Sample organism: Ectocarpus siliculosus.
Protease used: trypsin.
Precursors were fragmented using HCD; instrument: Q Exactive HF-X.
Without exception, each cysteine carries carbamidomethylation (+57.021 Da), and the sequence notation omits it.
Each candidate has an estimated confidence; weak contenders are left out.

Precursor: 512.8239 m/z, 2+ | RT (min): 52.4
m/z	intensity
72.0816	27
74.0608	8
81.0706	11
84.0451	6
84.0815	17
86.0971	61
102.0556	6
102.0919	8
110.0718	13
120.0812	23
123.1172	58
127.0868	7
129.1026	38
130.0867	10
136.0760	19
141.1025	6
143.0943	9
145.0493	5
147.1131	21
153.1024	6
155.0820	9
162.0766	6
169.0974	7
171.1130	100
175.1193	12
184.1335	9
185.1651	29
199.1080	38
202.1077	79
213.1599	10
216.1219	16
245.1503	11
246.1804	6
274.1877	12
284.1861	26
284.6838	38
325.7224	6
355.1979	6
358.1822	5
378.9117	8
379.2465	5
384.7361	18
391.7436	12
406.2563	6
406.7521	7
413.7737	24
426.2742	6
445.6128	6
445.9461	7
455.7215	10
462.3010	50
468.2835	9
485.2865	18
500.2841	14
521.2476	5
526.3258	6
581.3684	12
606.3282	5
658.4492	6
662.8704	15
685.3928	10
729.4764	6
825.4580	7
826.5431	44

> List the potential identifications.
TPPASVLLVK
Estimated probability: 0.99

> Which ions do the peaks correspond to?
| m/z | ion |
|---|---|
| 147.1131 | y1 |
| 246.1804 | y2 |
| 658.4492 | y6 |
| 826.5431 | y8 |
| 413.7737 | y8^2+ |
| 462.3010 | y9^2+ |
| 199.1080 | b2 |
| 129.1026 | y1-H2O |
| 130.0867 | y1-NH3 |
| 74.0608 | a1 |
| 171.1130 | a2 |
| 355.1979 | PASV internal |
| 468.2835 | PASVL internal |
| 581.3684 | PASVLL internal |
| 72.0816 | V immonium |
| 84.0815 | K-NH3 immonium |
| 86.0971 | L/I immonium |

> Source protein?
Large ribosomal subunit protein uL11c (rpl11, D1J714), residues 72 to 81.

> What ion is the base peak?
It is a2 at m/z 171.1130: the first 2 residues (TP), charge 1+, minus CO.

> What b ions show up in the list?
b2.

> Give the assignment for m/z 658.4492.
That peak, m/z 658.4492, is y6: the last 6 residues (SVLLVK), charge 1+.